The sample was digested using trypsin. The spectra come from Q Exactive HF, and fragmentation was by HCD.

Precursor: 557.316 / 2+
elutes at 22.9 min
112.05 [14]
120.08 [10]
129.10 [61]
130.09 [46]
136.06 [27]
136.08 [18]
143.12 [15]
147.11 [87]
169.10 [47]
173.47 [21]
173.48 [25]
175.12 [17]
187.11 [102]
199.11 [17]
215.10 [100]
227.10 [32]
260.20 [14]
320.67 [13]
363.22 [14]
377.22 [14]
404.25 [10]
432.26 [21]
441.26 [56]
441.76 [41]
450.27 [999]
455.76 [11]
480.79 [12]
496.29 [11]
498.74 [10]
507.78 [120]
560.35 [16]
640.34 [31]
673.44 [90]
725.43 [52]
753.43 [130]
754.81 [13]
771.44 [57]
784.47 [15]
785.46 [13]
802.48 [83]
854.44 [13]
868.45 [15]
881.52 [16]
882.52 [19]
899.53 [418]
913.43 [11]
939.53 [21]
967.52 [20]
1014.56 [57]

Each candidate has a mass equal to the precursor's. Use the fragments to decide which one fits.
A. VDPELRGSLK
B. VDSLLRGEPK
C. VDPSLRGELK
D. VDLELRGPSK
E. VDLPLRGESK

Answer A: VDPELRGSLK.

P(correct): 0.99
Fragment annotation: 147.11 = y(1)+ | 260.20 = y(2)+ | 404.25 = y(4)+ | 560.35 = y(5)+ | 673.44 = y(6)+ | 802.48 = y(7)+ | 899.53 = y(8)+ | 450.27 = y(8)++ | 1014.56 = y(9)+ | 507.78 = y(9)++ | 215.10 = b(2)+ | 854.44 = b(8)+ | 967.52 = b(9)+ | 129.10 = y(1)-H2O+ | 130.09 = y(1)-NH3+ | 784.47 = y(7)-H2O+ | 785.46 = y(7)-NH3+ | 881.52 = y(8)-H2O+ | 441.26 = y(8)-H2O++ | 441.76 = y(8)-NH3++ | 187.11 = a(2)+ | 939.53 = a(9)+ | 199.11 = PE-CO internal | 227.10 = PE internal | 496.29 = PELR internal | 640.34 = PELRGS internal